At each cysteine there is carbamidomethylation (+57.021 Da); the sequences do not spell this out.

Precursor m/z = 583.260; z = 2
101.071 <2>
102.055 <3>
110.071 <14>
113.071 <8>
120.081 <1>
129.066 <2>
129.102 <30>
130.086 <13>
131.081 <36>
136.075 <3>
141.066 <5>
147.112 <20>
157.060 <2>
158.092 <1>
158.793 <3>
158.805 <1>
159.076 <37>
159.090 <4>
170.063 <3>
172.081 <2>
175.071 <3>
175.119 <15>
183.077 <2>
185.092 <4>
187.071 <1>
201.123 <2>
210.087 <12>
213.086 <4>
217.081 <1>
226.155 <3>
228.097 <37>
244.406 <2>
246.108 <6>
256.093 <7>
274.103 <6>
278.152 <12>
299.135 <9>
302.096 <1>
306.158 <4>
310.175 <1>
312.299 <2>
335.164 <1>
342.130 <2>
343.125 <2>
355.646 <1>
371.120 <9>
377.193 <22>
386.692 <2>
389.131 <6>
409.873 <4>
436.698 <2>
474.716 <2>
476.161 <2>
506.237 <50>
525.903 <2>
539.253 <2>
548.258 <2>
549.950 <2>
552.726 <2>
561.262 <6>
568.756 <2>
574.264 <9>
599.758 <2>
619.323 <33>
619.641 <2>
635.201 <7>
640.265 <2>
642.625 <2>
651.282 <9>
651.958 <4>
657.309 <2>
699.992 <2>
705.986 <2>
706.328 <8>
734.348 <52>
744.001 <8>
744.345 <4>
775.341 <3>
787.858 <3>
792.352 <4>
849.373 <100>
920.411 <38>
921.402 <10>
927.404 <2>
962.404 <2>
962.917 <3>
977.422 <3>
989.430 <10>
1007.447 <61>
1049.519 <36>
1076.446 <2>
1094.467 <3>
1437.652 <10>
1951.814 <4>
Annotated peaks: 175.119: y1 +R, 306.158: y2 +M, 377.193: y3 +A, 506.237: y4 +E, 619.323: y5 +I, 734.348: y6 +D, 849.373: y7 +D, 920.411: y8 +A, 1007.447: y9 +S, 1094.467: y10 +S, 159.076: b2 +AS, 246.108: b3 +S, 158.092: y1-NH3, 989.430: y9-H2O, 141.066: b2-H2O, 228.097: b3-H2O, 299.135: b4-H2O, 131.081: a2, 157.060: int(SS-H2O), 175.071: int(SS), 187.071: int(AD), 256.093: int(SAD-H2O), 274.103: int(SAD), 302.096: int(ADD), 389.131: int(SADD), 102.055: Imm-E
Candidate peptides: {"ASSADDIEAMR": "99%"}
PTMs: none
Chemical formula: C45H76N14O20S
Calculated mass: 1164.5081 Da
Cleavages seen: 10 of 10
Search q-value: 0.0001
Taxon: Homo sapiens
Residues the ladder does not order: none

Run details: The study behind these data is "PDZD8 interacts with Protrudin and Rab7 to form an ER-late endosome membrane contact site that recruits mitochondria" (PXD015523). Sample from Homo sapiens. Conditions of this sample: strain: HCT116; material: cells; treatment: DSP crosslinking; extract: immunoprecipitation, on-bead tryptic digest. The digesting enzyme was trypsin. Mass spectrometer: Q Exactive Plus. These are deconvoluted peaks, so an ion of higher charge, the precursor included, can appear at its 1+ m/z.